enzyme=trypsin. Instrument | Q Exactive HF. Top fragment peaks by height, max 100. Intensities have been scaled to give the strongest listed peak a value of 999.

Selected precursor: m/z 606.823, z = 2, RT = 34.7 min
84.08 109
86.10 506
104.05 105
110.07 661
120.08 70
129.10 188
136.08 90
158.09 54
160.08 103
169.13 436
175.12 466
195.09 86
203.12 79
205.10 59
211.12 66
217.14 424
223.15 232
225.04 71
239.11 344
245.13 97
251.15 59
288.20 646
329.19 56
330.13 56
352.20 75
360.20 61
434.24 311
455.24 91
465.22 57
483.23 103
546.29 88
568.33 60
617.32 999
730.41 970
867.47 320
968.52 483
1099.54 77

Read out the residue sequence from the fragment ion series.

The uncharged mass of the precursor at m/z 606.823 (2+) is 1211.631 Da.

y-ion series, C-terminus onward, starting at 19.018 (water plus a proton):
y1 175.12: +156.10 = R
y2 288.20: +113.08 = L/I
y4 546.29: +258.09 = a mass that would fit E + E
y5 617.32: +71.03 = A
y6 730.41: +113.09 = L/I
y7 867.47: +137.06 = H
y8 968.52: +101.05 = T
Intact peptide (MH+) less the final y ion: 244.12 = a gap consistent with F + P, or L/I + M

From a start of one proton (1.007), the b ions read from the N-terminal end:
b2 245.13: +244.12 = a gap consistent with F + P, or L/I + M
b4 483.23: +238.10 = a gap consistent with H + T

What the steps support is <gap 244.12>THLA<gap 258.09>LR; they leave the rest open. Mass does not tell L from I, so L stands for either.

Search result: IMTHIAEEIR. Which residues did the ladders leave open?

Gap 244.12 -> IM (244.125)
Gap 258.09 -> EE (258.085)
The whole peptide comes to 1211.633 Da, against 1211.631 measured.

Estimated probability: 0.99
Labelled peaks:
m/z 86.10: immonium L/I
m/z 104.05: immonium M
m/z 110.07: immonium H
m/z 158.09: y(1)-NH3+
m/z 175.12: y(1)+
m/z 211.12: int. TH-CO
m/z 217.14: a(2)+
m/z 223.15: int. HI-CO
m/z 239.11: int. TH
m/z 245.13: b(2)+
m/z 251.15: int. HI
m/z 288.20: y(2)+
m/z 330.13: int. AEE
m/z 352.20: int. THI
m/z 434.24: y(7)++
m/z 455.24: a(4)+
m/z 465.22: b(4)-H2O+
m/z 483.23: b(4)+
m/z 546.29: y(4)+
m/z 617.32: y(5)+
m/z 730.41: y(6)+
m/z 867.47: y(7)+
m/z 968.52: y(8)+
m/z 1099.54: y(9)+